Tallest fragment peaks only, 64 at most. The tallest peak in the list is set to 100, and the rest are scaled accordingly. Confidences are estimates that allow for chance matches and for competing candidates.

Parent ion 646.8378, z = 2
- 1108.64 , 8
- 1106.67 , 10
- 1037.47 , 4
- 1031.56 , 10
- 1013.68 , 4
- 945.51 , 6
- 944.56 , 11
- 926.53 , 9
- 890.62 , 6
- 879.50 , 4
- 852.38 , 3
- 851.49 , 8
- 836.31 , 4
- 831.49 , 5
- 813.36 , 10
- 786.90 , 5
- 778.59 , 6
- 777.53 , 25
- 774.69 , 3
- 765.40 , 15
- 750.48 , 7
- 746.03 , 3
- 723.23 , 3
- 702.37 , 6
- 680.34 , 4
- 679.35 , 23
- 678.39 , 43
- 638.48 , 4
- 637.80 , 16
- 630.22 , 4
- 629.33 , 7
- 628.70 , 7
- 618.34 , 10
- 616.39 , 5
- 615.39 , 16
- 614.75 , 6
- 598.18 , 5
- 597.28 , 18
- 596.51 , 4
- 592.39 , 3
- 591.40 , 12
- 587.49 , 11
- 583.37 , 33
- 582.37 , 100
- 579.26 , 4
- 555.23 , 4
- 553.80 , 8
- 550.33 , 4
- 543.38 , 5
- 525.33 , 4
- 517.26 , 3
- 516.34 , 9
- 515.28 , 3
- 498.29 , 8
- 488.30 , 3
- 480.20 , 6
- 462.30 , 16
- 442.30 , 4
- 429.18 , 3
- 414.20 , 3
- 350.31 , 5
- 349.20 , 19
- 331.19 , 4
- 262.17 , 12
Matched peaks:
y2	262.17
y3	349.20
y3+i	350.31
y4	462.30
a5	488.30
b5-18	498.29
b5	516.34
b5+i	517.26
y10(2+)	553.80
y5	591.40
y5+i	592.39
b6-18	597.28
b6-18+i	598.18
b6	615.39
b6+i	616.39
parent-18(2+)	637.80
y6	678.39
y6+i	679.35
b7	702.37
y7	777.53
y7+i	778.59
b8-18	813.36
b8	831.49
y8	890.62
b9-18	926.53
b9	944.56
b9+i	945.51
b10	1031.56
y10	1106.67
Suggested sequence: SVSELVSEISSR
Confidence in the match: very strong
Could also be: -
Modified residues: none; Elemental formula: C53H93N15O22; Calculated mass: 1291.6620 Da; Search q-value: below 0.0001; Protein: 2-hydroxyhepta-2,4-diene-1,7-dioate isomerase (H641_02419, U1GI36); Location: 232-243

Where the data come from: The sample was obtained from Cutibacterium granulosum DSM 20700. Proteolytic enzyme: trypsin. The spectra come from Orbitrap Fusion Lumos, and fragmentation was by CID. Low-resolution MS/MS; allow 0.5 m/z on fragment masses.